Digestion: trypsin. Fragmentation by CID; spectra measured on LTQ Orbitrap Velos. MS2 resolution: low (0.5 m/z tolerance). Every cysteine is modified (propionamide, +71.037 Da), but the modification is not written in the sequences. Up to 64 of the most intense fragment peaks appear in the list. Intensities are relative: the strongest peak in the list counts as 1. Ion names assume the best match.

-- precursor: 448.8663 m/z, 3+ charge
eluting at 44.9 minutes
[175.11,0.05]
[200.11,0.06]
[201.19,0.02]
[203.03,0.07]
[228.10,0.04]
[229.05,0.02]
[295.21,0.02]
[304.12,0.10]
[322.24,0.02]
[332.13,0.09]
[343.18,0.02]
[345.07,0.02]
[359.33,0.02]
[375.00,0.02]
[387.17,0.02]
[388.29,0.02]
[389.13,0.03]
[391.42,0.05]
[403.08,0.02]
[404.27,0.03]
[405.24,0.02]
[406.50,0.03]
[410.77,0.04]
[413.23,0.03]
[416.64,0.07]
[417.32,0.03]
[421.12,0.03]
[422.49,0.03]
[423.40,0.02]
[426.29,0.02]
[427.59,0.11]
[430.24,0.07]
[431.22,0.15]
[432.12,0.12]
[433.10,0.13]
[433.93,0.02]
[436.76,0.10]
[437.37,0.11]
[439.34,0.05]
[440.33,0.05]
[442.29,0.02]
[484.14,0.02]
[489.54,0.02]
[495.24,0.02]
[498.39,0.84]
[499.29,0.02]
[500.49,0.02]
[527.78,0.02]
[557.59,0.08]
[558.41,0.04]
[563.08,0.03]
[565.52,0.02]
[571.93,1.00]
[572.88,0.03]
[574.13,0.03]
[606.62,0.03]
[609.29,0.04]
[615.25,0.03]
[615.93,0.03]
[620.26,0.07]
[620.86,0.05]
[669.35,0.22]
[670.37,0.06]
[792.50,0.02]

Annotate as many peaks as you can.
442.29 [y(4)] | 295.21 [y(5)²⁺] | 498.39 [y(8)²⁺] | 571.93 [y(9)²⁺] | 615.25 [y(10)²⁺] | 203.03 [b(2)] | 332.13 [b(3)-H2O] | 175.11 [a(2)]

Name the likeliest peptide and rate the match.
  DSFYNEFTHGK	0.99

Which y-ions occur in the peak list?
y4, y5, y8, y9 and y10.

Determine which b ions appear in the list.
b2.

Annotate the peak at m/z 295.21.
That's y(5)²⁺ at m/z 295.21, in other words the last 5 residues (FTHGK), charge 2+.

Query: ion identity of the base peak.
Ion: y(9)²⁺. m/z: 571.93. Corresponds to the last 9 residues (FYNEFTHGK), charge 2+.